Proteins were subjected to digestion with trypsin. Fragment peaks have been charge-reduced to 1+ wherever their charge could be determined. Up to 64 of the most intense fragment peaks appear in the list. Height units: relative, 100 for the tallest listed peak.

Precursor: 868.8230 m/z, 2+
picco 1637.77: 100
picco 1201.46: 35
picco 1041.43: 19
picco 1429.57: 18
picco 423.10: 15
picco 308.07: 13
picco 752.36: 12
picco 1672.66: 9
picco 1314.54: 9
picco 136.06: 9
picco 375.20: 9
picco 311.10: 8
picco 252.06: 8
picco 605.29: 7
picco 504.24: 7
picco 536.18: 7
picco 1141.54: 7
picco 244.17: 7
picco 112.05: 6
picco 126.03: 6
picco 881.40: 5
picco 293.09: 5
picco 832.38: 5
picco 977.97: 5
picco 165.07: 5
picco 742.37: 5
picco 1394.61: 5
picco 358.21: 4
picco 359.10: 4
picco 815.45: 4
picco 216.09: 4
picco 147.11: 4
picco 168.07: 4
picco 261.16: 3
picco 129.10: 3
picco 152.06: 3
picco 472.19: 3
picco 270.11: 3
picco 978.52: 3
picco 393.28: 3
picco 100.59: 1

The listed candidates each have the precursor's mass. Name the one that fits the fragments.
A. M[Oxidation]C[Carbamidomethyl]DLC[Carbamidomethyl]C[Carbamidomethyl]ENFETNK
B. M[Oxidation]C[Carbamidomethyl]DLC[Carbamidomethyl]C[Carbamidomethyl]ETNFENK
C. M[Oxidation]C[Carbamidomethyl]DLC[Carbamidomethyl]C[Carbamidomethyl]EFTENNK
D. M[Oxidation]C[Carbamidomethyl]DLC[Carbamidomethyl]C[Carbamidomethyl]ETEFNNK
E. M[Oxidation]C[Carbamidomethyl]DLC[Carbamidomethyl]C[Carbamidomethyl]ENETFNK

Candidate C. Matched fragment ions of the b and y series: 11 for A, 11 for B, 14 for C, 12 for D and 11 for E.

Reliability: confident
Labelled peaks: 129.10 (y1-H2O); 147.11 (y1); 261.16 (y2); 308.07 (b2); 359.10 (b3-CH4SO); 375.20 (y3); 423.10 (b3); 504.24 (y4); 536.18 (b4); 605.29 (y5); 752.36 (y6); 881.40 (y7); 1041.43 (y8); 1201.46 (y9); 1314.54 (y10); 1429.57 (y11)